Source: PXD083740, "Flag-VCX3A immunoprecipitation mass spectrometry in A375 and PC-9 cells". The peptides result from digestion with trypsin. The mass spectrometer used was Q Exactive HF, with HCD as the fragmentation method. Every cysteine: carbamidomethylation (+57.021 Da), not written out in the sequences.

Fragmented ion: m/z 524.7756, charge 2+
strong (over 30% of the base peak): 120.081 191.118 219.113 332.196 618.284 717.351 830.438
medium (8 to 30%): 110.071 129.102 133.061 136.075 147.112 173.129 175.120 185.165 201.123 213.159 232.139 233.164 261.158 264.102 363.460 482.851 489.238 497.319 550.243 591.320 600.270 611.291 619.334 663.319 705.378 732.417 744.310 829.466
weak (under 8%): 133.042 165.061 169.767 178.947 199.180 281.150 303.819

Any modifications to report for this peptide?
No, there is none to report.

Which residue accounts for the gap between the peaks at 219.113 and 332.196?
Gap of 113.083 observed, consistent with residue mass 113.084 for leucine or isoleucine (L/I).

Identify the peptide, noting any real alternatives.
AFLVEQEGR
How sure: 99%

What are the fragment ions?
219.113 b2
191.118 a2
717.351 y6
120.081 Imm-F
618.284 y5
830.438 y7
332.196 b3
185.165 internal LV-28
232.139 y2
489.238 y4
175.120 y1
213.159 internal LV
261.158 internal FL
600.270 y5-18
233.164 internal FL-28

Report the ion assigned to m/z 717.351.
The m/z 717.351 peak is y6, meaning the last 6 residues (VEQEGR), charge 1+.